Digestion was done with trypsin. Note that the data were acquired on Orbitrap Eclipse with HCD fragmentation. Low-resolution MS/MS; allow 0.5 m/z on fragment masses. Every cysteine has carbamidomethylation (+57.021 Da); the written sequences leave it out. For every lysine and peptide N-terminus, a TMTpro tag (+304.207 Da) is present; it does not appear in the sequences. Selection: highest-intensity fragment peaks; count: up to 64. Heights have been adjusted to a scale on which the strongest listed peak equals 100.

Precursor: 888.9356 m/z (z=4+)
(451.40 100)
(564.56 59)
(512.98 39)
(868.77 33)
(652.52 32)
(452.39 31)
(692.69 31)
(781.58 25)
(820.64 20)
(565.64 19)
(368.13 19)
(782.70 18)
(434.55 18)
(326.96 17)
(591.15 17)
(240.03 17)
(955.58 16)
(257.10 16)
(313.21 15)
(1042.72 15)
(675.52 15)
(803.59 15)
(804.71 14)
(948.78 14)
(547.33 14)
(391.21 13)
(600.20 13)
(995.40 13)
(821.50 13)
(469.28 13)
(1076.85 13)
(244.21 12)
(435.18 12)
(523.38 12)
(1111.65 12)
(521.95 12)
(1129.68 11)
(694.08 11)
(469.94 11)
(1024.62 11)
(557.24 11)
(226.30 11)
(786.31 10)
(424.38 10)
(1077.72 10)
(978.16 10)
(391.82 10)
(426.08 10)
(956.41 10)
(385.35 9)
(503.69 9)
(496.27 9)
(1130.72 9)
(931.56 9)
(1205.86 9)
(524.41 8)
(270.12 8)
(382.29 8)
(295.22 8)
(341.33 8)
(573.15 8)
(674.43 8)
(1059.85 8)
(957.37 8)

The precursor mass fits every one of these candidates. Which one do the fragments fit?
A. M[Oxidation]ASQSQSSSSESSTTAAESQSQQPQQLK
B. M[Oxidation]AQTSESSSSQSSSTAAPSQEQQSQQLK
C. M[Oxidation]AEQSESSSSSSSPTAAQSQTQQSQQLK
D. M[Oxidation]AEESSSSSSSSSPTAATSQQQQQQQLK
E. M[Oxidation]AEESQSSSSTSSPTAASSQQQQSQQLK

M[Oxidation]AEESSSSSSSSSPTAATSQQQQQQQLK, listed as D.

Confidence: 99%
Peak identities: a1 at 424.38 | y1 at 451.40 | b2 at 523.38 | y2 at 564.56 | y2 iso1 at 565.64 | b3 at 652.52 | y3 at 692.69 | b4 at 781.58 | y4 at 820.64 | y4 iso1 at 821.50 | b5 at 868.77 | y5 at 948.78 | b6 at 955.58 | b6 iso1 at 956.41 | y15 2+ at 995.40 | b7-H2O at 1024.62 | b7 at 1042.72 | y6-NH3 at 1059.85 | y6 at 1076.85 | y6 iso1 at 1077.72 | b8 at 1129.68 | b8 iso1 at 1130.72